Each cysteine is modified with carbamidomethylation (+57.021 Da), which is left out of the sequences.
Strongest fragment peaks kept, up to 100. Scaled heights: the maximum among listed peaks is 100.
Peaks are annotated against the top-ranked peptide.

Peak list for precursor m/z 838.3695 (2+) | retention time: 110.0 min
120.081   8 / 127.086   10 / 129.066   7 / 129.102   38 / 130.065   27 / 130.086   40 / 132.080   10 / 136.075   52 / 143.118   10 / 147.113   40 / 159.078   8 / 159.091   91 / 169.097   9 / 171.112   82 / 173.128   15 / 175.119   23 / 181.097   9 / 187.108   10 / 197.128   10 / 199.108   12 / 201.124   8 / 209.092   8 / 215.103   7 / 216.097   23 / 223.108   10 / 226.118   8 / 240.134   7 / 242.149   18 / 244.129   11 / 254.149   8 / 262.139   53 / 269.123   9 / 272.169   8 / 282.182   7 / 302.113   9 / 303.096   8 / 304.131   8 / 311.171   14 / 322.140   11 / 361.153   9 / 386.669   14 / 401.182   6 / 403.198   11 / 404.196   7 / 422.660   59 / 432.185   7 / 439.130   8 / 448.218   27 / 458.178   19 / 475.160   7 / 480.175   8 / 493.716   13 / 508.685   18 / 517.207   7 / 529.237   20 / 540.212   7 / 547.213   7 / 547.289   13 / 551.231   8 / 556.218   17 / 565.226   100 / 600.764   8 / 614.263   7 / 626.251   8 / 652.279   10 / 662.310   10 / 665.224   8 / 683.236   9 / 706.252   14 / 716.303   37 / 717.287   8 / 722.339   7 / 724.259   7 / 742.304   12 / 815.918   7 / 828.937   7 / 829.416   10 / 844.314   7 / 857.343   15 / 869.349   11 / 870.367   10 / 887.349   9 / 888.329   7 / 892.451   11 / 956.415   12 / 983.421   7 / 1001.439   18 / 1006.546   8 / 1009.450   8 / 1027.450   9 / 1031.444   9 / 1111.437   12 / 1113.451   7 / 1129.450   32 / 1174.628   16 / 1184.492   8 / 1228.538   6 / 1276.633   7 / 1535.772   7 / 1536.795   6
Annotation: 147.113 y1+; 262.139 y2+; 448.218 y3+; 547.289 y4+; 662.310 y5+; 1113.451 y10+; 1184.492 y11+; 171.112 b2+; 242.149 b3+; 844.314 b9+; 1129.450 b12+; 129.102 y1-H2O+; 130.086 y1-NH3+; 244.129 y2-H2O+; 311.171 b4-H2O+; 1111.437 b12-H2O+; 143.118 a2+; 216.097 internal-GAS; 304.131 internal-ASY-H2O; 322.140 internal-ASY; 401.182 internal-DVW; 136.075 immonium Y; 159.091 immonium W
Proposed sequence: LGASYAAGDAVDVWDK with a calcium ion in place of two protons (+37.947 Da); the site is not settled
Confidence: high, 90%
Precursor neutral mass: 1674.724 Da

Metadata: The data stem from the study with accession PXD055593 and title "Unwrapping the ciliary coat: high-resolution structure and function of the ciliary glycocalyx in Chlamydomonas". Sample: Chlamydomonas reinhardtii. Sample details: strain: M32; genotype: wild type; material: isolated cilia. Digested with trypsin. The mass spectrometer used was Q Exactive HF, with HCD as the fragmentation method.